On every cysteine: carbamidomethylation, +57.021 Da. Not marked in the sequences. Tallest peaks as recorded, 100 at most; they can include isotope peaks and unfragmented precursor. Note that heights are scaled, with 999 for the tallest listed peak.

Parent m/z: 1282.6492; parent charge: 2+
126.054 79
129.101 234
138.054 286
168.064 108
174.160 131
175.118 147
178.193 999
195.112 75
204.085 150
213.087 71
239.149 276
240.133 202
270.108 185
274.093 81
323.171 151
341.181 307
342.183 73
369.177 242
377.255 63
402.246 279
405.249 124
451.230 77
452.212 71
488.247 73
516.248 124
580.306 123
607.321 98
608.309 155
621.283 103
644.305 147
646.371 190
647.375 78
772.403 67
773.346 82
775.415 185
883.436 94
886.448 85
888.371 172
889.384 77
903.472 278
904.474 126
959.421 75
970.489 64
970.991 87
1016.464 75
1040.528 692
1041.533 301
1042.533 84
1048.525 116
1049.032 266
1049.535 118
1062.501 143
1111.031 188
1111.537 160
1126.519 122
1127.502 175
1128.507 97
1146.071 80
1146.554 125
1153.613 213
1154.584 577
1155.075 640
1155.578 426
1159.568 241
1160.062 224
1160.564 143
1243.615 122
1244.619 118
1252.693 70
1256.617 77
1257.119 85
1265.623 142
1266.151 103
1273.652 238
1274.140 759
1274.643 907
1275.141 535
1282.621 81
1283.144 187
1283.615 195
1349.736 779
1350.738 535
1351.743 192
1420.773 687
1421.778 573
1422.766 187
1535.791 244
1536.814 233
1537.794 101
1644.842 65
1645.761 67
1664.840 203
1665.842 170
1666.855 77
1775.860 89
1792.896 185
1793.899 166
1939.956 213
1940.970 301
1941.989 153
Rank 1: QKPDGVFQEDAPVIHQEMIGGLR
Reliability: 0.99
Modified residues: none; Elemental formula: C112H178N32O35S; Mass error: -0.6 ppm; Explained intensity: 65%; Bonds covered: 16 of 22; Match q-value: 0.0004; Source protein: Complement C3 (C3, P01024); Residues: 1112-1134; Species: Homo sapiens; Residues whose order the peaks leave open: Q1-K2, P3-D4, G5-V6, M18-I19, G20-L22
Annotation:
y1	175.118
y4	402.246
y6	646.371
y7	775.415
y8	903.472
y9	1040.528
y10	1153.613
y11	1252.693
y12	1349.736
y13	1420.773
y14	1535.791
y15	1664.840
y16	1792.896
y17	1939.956
y17²⁺	970.489
y19²⁺	1048.525
y21²⁺	1154.584
b7	772.403
y8-NH3	886.448
y16-NH3	1775.860
y21-NH3²⁺	1146.071
b2-H2O	239.149
b2-NH3	240.133
b4-H2O	451.230
b4-NH3	452.212
b6-H2O	607.321
b6-NH3	608.309
b8-NH3	883.436
b10-H2O	1126.519
b10-NH3	1127.502
precursor-H2O²⁺	1273.652
precursor-NH3²⁺	1274.140
int(PD)	213.087
int(PDG)	270.108
int(KPD)	341.181
int(PDGV)	369.177
int(PDGVF)	516.248
int(PDGVFQ)	644.305
int(KPD) 13C	342.183
y6 13C	647.375
y8 13C	904.474
y17²⁺ 13C	970.991
y9 13C	1041.533
y9 13C2	1042.533
y19²⁺ 13C	1049.032
y19²⁺ 13C2	1049.535
b10-NH3 13C	1128.507
precursor-NH3²⁺ 13C	1274.643
precursor-NH3²⁺ 13C2	1275.141
y12 13C	1350.738
y12 13C2	1351.743
y13 13C	1421.778
y15 13C	1665.842
y15 13C2	1666.855
y16 13C	1793.899
y17 13C	1940.970
y17 13C2	1941.989

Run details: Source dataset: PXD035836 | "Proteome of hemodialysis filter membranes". Sample species: Homo sapiens. The sample: material: hemodialysis membrane eluate; clinical group: end stage renal disease; treatment: hemodialysis; extract: chaotropic buffer elution; method: Orbitrap Fusion Lumos. Protein digestion was performed with trypsin. Fragmentation: HCD.